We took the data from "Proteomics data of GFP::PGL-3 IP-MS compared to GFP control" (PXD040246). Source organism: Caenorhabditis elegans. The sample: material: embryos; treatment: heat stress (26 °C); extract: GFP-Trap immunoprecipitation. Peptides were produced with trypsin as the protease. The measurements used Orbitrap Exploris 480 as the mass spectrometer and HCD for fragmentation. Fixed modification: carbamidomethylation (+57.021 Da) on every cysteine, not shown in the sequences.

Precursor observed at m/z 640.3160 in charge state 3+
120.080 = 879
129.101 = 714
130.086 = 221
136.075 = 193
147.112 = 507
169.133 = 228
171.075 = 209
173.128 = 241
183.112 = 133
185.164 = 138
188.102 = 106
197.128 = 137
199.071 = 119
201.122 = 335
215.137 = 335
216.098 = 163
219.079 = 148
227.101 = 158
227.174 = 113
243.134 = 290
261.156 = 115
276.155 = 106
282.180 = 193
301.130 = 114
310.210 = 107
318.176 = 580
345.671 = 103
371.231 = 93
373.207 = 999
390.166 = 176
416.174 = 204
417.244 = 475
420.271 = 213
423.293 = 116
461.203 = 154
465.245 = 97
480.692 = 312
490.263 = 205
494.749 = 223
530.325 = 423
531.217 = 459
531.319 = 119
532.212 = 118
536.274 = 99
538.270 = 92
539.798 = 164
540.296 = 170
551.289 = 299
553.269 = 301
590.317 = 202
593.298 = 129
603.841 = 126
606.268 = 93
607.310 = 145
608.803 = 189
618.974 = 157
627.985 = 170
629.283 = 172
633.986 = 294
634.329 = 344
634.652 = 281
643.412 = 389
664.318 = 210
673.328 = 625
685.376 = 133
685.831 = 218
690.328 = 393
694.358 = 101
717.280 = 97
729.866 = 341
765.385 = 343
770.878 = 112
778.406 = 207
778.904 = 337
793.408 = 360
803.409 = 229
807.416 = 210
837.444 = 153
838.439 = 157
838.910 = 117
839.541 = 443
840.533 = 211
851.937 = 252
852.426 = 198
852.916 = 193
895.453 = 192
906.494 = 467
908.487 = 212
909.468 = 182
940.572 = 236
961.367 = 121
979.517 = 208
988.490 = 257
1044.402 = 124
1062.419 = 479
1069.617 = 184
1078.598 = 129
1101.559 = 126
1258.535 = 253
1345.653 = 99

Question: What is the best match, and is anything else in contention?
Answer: LEM(ox)AIEDLGQIHSYAGR
Match confidence: 99%

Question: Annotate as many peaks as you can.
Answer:
553.269,y5
690.328,y6
345.671,y6(2+)
803.409,y7
988.490,y9
494.749,y9(2+)
1101.559,y10
551.289,y10(2+)
608.803,y11(2+)
1345.653,y12
673.328,y12(2+)
729.866,y13(2+)
765.385,y14(2+)
838.910,y15(2+)
243.134,b2
390.166,b3
461.203,b4
664.318,y12-H2O(2+)
215.137,a2
136.075,imm(Y)

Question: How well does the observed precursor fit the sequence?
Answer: Calculated m/z: 640.3158; error: +0.4 ppm.

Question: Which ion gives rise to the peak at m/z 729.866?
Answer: The peak at m/z 729.866 comes from y13(2+), that is, the last 13 residues (IEDLGQIHSYAGR), charge 2+.

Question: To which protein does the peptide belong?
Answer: Protein MAK10 homolog (natc-1, O17003), residues 510 to 526.

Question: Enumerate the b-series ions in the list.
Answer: b2, b3 and b4.